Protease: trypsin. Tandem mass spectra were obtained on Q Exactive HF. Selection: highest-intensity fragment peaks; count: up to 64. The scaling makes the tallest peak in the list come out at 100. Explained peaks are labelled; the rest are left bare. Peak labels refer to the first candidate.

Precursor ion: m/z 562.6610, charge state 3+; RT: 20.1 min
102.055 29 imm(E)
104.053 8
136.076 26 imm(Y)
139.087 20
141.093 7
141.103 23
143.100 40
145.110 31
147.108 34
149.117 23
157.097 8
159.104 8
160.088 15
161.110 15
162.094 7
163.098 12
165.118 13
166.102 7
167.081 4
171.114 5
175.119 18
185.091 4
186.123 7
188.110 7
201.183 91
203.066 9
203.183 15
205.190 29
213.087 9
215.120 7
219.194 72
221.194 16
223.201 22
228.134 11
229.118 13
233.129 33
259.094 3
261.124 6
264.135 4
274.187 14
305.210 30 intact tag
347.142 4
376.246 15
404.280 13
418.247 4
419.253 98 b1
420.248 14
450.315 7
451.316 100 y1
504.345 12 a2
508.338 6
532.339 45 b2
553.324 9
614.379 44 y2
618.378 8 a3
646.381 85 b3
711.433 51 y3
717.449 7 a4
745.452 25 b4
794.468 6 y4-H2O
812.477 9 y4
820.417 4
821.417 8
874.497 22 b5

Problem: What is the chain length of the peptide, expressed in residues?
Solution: 9 residues.

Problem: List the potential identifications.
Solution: (itraq8)-NINVETPYK(itraq8)
Estimated confidence: 0.99
Runners-up: -